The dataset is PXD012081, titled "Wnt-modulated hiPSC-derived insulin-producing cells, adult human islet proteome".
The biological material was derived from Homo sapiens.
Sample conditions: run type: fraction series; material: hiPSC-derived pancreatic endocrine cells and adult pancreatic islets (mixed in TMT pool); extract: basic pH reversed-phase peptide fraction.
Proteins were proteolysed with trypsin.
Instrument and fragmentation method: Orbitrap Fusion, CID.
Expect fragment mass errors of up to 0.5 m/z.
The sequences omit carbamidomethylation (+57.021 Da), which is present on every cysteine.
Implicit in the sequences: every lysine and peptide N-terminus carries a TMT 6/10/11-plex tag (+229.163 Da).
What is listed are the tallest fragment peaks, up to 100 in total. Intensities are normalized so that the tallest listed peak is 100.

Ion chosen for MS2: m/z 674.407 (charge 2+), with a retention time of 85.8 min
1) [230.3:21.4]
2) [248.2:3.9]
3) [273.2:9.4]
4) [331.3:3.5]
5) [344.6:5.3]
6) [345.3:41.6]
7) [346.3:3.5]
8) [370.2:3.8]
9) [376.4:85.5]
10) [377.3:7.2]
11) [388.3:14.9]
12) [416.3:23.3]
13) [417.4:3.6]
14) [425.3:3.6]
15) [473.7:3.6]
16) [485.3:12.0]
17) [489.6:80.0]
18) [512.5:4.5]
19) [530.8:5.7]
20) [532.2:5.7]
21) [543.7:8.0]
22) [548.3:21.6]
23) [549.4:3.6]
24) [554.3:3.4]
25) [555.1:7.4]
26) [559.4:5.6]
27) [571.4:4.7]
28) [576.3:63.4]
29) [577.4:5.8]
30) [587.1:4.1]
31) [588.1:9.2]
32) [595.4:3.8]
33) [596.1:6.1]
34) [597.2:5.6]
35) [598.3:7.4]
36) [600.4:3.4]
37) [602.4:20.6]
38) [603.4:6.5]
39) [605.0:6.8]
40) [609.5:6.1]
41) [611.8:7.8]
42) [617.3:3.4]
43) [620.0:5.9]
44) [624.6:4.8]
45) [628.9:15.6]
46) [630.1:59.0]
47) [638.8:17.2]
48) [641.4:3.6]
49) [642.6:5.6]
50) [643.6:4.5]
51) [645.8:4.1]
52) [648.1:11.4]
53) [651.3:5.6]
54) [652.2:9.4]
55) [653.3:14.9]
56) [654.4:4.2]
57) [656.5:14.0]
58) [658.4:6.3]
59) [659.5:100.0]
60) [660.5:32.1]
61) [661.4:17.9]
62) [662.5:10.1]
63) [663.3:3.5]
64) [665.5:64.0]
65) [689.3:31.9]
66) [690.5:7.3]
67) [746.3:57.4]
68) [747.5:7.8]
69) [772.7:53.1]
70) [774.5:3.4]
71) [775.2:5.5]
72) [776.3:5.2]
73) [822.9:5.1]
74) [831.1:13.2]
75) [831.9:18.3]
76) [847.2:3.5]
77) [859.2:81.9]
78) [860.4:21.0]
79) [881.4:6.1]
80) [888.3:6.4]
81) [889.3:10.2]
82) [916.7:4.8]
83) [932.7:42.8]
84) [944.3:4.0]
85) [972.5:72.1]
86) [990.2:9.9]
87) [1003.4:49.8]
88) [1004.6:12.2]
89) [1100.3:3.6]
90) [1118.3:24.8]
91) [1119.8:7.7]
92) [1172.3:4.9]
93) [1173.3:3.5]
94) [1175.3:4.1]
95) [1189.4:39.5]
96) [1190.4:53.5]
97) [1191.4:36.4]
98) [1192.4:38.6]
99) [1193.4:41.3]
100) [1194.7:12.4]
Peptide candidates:
#1 DACLGIIK [0.99]
Modified residues: only the fixed ones
Monoisotopic mass: 1346.7998 Da
Bonds covered: 7 of 7
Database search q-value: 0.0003
Protein match: Ubiquitin-protein ligase E3C (UBE3C, Q15386)
Protein positions: 551-558
Species: Homo sapiens
Precursor neutral mass: 1346.799 Da
Stretches of unproven order: none
Fragment ions:
345.3,b1+
376.4,y1+
377.3,y1+ iso1
388.3,a2+
416.3,b2+
417.4,b2+ iso1
489.6,y2+
548.3,a3+
576.3,b3+
577.4,b3+ iso1
602.4,y3+
603.4,y3+ iso1
642.6,y4-NH3+
659.5,y4+
660.5,y4+ iso1
665.5,parent-H2O++
689.3,b4+
746.3,b5+
747.5,b5+ iso1
772.7,y5+
932.7,y6+
972.5,b7+